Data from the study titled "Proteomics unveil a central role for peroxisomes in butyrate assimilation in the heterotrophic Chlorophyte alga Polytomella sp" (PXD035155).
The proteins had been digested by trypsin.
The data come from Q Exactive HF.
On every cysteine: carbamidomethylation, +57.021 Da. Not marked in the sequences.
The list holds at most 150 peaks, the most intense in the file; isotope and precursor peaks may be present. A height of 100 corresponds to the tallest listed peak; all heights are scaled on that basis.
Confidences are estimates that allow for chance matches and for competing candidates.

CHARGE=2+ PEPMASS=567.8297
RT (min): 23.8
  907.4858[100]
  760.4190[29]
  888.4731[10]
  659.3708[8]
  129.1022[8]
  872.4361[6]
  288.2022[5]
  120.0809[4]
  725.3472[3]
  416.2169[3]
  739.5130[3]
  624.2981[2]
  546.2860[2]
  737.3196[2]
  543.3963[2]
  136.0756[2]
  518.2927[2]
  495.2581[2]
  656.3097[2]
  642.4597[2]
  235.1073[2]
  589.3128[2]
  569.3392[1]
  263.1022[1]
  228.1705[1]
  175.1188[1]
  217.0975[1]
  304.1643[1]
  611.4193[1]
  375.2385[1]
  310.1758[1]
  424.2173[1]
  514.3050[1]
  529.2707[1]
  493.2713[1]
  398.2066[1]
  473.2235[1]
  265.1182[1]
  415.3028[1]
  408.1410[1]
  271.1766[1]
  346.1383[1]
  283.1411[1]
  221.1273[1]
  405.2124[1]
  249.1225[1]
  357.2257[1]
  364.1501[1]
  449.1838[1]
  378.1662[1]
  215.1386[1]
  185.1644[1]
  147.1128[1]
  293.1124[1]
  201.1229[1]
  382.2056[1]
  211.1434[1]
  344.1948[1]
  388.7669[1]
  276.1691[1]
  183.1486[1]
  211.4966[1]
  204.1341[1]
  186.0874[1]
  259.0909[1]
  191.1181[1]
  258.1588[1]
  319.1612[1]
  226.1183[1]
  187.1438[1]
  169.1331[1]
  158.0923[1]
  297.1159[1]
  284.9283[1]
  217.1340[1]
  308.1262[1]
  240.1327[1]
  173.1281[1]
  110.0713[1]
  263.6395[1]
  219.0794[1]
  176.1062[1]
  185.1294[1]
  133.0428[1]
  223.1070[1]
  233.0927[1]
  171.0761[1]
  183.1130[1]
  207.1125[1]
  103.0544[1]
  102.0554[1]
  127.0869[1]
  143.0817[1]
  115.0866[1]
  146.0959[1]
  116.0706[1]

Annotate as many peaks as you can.
175.1188 y1+ +R; 288.2022 y2+ +I; 546.2860 y4+ +EE; 659.3708 y5+ +I; 760.4190 y6+ +T; 907.4858 y7+ +F; 518.2927 y8++ +K; 228.1705 b2+ +VK; 375.2385 b3+ +F; 158.0923 y1-NH3+; 271.1766 y2-NH3+; 211.1434 b2-NH3+; 357.2257 b3-H2O+; 187.1438 int TI-CO; 215.1386 int TI; 221.1273 int FT-CO; 249.1225 int FT; 259.0909 int EE; 276.1691 int KF; 473.2235 int TIEE; 102.0554 immonium E; 120.0809 immonium F

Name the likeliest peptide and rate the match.
VKFTIEEIR, confident

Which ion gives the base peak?
m/z 907.4858, ion y7+, the last 7 residues (FTIEEIR), charge 1+.

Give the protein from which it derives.
Elongation factor Tu, chloroplastic (PPAR00522_LOCUS3207, A0A6U0UDS7, Polytomella parva), residues 2 to 10.

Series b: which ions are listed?
b2 and b3.